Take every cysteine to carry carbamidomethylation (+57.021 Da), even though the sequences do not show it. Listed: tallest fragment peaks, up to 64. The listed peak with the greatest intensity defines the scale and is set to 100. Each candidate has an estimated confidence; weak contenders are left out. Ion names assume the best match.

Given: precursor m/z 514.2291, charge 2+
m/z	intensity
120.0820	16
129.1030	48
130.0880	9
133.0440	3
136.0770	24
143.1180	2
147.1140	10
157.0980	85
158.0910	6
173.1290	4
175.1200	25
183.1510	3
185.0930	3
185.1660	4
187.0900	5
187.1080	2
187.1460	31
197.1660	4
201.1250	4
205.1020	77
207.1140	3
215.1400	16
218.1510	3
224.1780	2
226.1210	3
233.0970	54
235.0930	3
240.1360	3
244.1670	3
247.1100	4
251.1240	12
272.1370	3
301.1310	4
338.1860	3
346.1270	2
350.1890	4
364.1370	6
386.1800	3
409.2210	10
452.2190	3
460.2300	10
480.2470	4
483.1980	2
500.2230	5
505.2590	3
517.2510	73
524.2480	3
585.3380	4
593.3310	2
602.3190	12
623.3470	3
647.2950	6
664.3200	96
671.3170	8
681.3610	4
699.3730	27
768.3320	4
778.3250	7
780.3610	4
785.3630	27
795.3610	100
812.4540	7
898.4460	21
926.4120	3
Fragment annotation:
y(1) +R	175.1200
y(4) +GNN	460.2300
y(5) +G	517.2510
y(6) +F	664.3200
y(7) +M	795.3610
b(2) +TM	233.0970
b(3) +M	364.1370
y(1)-NH3	158.0910
y(2)-NH3	272.1370
y(3)-NH3	386.1800
y(5)-NH3	500.2230
y(6)-NH3	647.2950
b(3)-H2O	346.1270
a(2)	205.1020
immonium F	120.0820
Assignment: TMMFGGNNR, high, 99%
Modified residues: none
Molecular formula: C41H66N14O13S2
Precursor mass error: +6.0 ppm
Intensity explained: 51%
Bond coverage: 5 of 8
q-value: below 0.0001
Order not shown by the fragments: T1-M2, G6-N8

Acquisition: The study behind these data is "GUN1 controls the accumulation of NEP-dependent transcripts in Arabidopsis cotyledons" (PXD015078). Species: Arabidopsis thaliana. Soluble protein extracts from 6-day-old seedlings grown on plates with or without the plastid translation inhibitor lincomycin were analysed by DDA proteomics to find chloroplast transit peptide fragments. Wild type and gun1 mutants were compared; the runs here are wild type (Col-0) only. Recorded for this sample: strain: Col-0; genotype: wild type; material: seedlings (cotyledons); treatment: lincomycin; time: 6 days after sowing; extract: soluble protein fraction. For digestion, trypsin was used. The measurements were made on Q Exactive.